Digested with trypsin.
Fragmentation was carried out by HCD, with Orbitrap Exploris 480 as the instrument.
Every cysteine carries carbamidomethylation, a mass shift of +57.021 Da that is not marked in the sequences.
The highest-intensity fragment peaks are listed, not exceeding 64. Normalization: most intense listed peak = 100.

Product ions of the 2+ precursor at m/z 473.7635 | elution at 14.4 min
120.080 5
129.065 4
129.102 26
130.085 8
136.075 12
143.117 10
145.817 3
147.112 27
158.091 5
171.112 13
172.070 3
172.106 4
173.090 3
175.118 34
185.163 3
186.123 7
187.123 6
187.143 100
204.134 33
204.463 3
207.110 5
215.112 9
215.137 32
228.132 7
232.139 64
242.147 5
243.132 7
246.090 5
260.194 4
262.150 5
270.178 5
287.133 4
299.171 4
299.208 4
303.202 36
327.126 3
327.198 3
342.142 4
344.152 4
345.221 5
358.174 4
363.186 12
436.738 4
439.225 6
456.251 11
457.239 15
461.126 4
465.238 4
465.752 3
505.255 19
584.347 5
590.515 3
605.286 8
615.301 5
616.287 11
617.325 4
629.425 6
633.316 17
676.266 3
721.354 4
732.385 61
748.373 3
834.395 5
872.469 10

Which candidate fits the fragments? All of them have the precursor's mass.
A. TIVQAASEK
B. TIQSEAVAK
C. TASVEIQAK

A, sequence TIVQAASEK. The b and y ion matches total 6 for A, 3 for B and 2 for C.

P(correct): 99%
What each peak is: y1-18 at 129.102; y1-17 at 130.085; y1 at 147.112; a2 at 187.143; b2 at 215.137; int(VQA) at 299.171; y3 at 363.186; y5 at 505.255; y6-18 at 615.301; y6-17 at 616.287; y6 at 633.316; y7 at 732.385